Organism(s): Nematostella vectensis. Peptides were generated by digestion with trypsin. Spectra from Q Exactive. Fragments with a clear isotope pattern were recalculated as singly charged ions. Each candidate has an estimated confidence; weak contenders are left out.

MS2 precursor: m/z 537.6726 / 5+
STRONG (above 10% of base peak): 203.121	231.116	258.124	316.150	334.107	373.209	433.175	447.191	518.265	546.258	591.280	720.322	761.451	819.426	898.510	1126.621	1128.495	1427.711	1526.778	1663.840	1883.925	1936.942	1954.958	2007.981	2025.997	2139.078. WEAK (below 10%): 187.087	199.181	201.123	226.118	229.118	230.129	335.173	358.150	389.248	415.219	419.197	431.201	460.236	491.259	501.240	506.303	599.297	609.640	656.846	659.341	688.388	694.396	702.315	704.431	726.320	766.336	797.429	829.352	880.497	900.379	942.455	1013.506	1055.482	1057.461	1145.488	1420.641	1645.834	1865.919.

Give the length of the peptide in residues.
25 residues.

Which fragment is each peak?
201.123 [DI-CO internal]; 203.121 [a2]; 229.118 [DI internal]; 231.116 [b2]; 316.150 [SDI internal]; 334.107 [MSD internal]; 358.150 [GYH internal]; 373.209 [GTTL internal]; 389.248 [y3]; 433.175 [b4]; 447.191 [MSDI internal]; 518.265 [a5]; 546.258 [b5]; 609.640 [y16+++]; 656.846 [y12++]; 659.341 [b6]; 704.431 [y6]; 761.451 [y7]; 880.497 [y8-H2O]; 898.510 [y8]; 1013.506 [y19++]; 1126.621 [y10]; 1427.711 [y13]; 1526.778 [y14]; 1645.834 [y15-H2O]; 1663.840 [y15]; 1865.919 [y17-H2O]; 1883.925 [y17]; 1936.942 [y18-H2O]; 1954.958 [y18]; 2007.981 [y19-H2O]; 2025.997 [y19]; 2139.078 [y20]

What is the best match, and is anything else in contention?
1. VMSDILAAGYHVDADLDHGTTLNKK, probability 0.99

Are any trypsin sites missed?
Number missed: 1, directly after K24.

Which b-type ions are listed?
b2, b4, b5 and b6.

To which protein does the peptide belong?
threonine--tRNA ligase (NEMVEDRAFT_v1g219591, A7SYN6), residues 473 to 497.

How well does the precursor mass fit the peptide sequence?
m/z (calc) = 537.6728; error = -0.4 ppm.